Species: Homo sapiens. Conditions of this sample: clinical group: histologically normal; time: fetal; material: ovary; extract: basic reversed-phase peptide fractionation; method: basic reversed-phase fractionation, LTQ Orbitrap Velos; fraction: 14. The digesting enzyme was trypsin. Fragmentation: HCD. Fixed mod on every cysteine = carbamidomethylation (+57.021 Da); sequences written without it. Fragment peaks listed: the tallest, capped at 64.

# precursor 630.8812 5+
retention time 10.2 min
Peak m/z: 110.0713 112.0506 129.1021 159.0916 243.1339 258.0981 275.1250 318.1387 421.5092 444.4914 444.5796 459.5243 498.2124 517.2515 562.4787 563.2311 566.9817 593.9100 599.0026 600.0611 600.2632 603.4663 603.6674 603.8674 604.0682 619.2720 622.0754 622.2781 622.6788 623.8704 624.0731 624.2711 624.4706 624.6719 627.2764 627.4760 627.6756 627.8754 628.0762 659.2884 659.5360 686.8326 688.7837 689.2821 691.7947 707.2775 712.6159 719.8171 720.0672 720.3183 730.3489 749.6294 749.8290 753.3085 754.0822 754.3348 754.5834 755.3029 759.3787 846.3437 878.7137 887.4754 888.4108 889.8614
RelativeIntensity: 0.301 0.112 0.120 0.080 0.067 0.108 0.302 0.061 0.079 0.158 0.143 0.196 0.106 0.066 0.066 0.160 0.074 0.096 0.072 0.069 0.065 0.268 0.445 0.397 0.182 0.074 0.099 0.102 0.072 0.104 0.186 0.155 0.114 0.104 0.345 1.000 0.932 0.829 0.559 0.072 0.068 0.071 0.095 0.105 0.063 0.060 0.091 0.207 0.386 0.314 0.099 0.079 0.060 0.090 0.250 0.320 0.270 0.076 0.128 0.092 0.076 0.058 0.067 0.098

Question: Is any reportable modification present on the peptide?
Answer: No, there is none to report.

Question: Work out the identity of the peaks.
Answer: 498.21 -> y3 +CYR, 318.14 -> y4²⁺ +H, 563.23 -> y8²⁺, 421.51 -> y9³⁺ +H, 688.78 -> y10²⁺ +N, 459.52 -> y10³⁺, 753.31 -> y11²⁺ +E, 846.34 -> y12²⁺ +W, 889.86 -> y13²⁺ +S, 712.62 -> y16³⁺ +NNE, 755.30 -> y17³⁺ +Q, 878.71 -> y20³⁺ +LEK, 603.47 -> y23⁵⁺ +HLE, 275.13 -> b2 +HH, 517.25 -> b4 +LE, 759.38 -> b6 +LE, 887.48 -> b7 +K, 686.83 -> b11²⁺, 730.35 -> b12²⁺ +S, 627.28 -> precursor-H2O⁵⁺, 627.48 -> precursor-NH3⁵⁺, 110.07 -> imm(H), 159.09 -> imm(W), 603.67 -> y23⁵⁺ isotope, 603.87 -> y23⁵⁺ 2nd isotope, 604.07 -> y23⁵⁺ 3rd isotope, 627.68 -> precursor-NH3⁵⁺ isotope, 627.88 -> precursor-NH3⁵⁺ 2nd isotope, 628.08 -> precursor-NH3⁵⁺ 3rd isotope, 689.28 -> y10²⁺ isotope

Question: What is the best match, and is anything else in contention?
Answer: HHLELEKQNNESWENHTTCQHCYR
Certainty: very strong, 99%
Other possibilities: n/a